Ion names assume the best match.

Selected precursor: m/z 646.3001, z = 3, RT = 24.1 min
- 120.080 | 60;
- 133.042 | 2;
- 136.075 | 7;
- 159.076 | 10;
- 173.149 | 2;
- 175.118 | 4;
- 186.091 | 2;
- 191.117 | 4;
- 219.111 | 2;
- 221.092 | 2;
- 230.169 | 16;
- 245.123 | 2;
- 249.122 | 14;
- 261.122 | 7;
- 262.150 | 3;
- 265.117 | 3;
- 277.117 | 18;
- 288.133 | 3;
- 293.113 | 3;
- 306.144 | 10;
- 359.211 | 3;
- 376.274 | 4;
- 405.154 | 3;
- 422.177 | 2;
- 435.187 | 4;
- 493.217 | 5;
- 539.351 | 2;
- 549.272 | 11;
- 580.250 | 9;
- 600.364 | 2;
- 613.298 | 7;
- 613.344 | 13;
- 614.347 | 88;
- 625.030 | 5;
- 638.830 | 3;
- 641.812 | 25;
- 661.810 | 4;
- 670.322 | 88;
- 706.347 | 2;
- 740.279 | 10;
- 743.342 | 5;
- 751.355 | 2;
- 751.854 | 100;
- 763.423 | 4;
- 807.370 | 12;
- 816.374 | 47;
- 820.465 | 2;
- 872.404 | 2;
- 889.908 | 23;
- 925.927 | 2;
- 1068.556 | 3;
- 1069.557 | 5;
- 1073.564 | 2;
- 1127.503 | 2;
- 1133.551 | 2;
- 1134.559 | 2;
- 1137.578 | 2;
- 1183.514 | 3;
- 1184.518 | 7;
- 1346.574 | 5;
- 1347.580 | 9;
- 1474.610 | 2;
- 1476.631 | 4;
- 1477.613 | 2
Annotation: 175.118 (y1+ +R), 262.150 (y2+ +S), 422.177 (y3+ +C(cam)), 493.217 (y4+ +A), 580.250 (y5+ +S), 740.279 (y6+ +C(cam)), 549.272 (y7++ +K(tmt)), 613.298 (y8++ +Q), 641.812 (y9++ +G), 670.322 (y10++ +G), 751.854 (y11++ +Y), 816.374 (y12++ +E), 889.908 (y13++ +F), 159.076 (b2+ +SA), 306.144 (b3+ +F), 435.187 (b4+ +E), 245.123 (y2-NH3+), 405.154 (y3-NH3+), 661.810 (y10-NH3++), 743.342 (y11-NH3++), 807.370 (y12-H2O++), 288.133 (b3-H2O+), 191.117 (int. AF-CO), 219.111 (int. AF), 221.092 (int. YG), 249.122 (int. FE-CO), 265.117 (int. EY-CO), 277.117 (int. FE), 293.113 (int. EY), 600.364 (int. GGQK(tmt)), 120.080 (imm(F)), 133.042 (imm(C(cam))), 136.075 (imm(Y)), 230.169 (tag ion)
Putative peptide: SAFEYGGQK(tmt)C(cam)SAC(cam)SR (99%)
Modified residues: a TMT 6/10/11-plex tag on K9, carbamidomethylation on C10 and carbamidomethylation on C13; Precursor error: +0.7 ppm; Bonds covered: 13 of 14; Observed mass: 1935.878 Da

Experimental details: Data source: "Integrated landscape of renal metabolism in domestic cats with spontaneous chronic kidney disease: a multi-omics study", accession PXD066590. Sampled organism(s): Felis catus. The sample: material: kidney cortex. Protease for the digest: trypsin. For these measurements the instrument was Orbitrap Fusion Lumos.